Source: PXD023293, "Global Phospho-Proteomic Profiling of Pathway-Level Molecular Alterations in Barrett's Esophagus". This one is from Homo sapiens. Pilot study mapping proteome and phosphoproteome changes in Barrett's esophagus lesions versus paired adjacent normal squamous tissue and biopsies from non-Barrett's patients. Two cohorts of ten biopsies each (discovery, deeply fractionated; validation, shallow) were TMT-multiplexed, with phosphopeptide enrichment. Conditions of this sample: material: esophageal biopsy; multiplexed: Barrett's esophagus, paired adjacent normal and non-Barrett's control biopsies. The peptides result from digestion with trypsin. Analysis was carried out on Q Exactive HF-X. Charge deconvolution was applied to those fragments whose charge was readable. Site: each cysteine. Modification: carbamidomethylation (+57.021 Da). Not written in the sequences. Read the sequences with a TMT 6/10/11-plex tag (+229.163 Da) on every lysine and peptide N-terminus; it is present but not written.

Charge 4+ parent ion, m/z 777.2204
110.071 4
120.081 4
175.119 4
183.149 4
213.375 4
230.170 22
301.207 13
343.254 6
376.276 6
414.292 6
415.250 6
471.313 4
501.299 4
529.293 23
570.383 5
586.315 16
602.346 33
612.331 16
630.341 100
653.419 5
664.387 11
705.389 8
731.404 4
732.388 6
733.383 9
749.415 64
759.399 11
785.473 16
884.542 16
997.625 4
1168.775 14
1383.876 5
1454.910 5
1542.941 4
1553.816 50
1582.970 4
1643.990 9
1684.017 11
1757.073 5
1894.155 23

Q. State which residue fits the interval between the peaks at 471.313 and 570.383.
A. Delta = 99.070; match: valine (V) (residue mass 99.068).

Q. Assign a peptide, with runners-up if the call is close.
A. LQVTNVLSQPLTQATVKLEHAK - 0.99

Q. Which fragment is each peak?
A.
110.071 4 immonium H
120.081 4 none
175.119 4 none
183.149 4 none
213.375 4 none
230.170 22 tag ion
301.207 13 none
343.254 6 b1
376.276 6 y1
414.292 6 none
415.250 6 none
471.313 4 b2
501.299 4 none
529.293 23 none
570.383 5 b3
586.315 16 none
602.346 33 none
612.331 16 none
630.341 100 none
653.419 5 b4-H2O
664.387 11 none
705.389 8 none
731.404 4 none
732.388 6 none
733.383 9 none
749.415 64 none
759.399 11 none
785.473 16 b5
884.542 16 b6
997.625 4 b7
1168.775 14 none
1383.876 5 y8
1454.910 5 y9
1542.941 4 none
1553.816 50 none
1582.970 4 y10
1643.990 9 none
1684.017 11 y11
1757.073 5 none
1894.155 23 y13

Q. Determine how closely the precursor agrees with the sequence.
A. Theory gives m/z 777.2205; the error is then -0.2 ppm.

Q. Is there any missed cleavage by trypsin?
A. Missed after K17; count 1.

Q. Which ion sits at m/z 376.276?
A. m/z: 376.276 | Ion: y1 | Description: the last residue (K), charge 1+